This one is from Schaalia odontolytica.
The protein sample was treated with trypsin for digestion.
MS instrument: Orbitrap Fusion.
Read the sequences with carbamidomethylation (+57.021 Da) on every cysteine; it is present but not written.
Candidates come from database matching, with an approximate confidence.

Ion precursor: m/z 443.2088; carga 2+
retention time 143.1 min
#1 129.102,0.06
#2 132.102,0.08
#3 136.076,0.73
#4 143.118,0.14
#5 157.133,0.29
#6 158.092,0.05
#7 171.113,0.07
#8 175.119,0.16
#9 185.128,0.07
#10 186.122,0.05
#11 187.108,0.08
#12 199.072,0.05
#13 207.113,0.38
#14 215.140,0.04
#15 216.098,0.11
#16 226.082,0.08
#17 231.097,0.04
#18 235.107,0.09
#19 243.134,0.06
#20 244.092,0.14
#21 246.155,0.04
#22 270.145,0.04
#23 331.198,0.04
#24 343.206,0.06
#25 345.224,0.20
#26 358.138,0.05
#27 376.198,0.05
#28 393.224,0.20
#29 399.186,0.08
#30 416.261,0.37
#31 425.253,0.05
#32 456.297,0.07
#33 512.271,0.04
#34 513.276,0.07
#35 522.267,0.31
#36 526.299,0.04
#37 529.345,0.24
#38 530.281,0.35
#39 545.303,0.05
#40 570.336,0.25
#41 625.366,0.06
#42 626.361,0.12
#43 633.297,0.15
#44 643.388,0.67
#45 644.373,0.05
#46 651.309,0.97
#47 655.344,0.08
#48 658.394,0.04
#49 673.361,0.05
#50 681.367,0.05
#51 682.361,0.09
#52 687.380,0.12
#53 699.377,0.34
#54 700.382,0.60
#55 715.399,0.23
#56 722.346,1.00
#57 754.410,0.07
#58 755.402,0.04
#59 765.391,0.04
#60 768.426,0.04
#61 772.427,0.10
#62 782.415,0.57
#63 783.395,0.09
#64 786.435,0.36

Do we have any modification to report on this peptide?
None.

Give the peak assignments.
175.12 y1, 246.16 y2, 393.22 y3, 522.27 y4, 651.31 y5, 722.35 y6, 235.11 b2, 158.09 y1-NH3, 376.20 y3-NH3, 633.30 y5-H2O, 207.11 a2, 136.08 Imm-Y

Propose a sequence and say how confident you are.
YAEEFAR - almost certain

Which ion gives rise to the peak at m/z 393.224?
m/z 393.224 is identified as y3, representing the last 3 residues (FAR), charge 1+.

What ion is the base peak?
That peak, m/z 722.346, is y6: the last 6 residues (AEEFAR), charge 1+.

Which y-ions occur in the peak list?
y1, y2, y3, y4, y5 and y6.

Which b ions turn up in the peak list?
b2.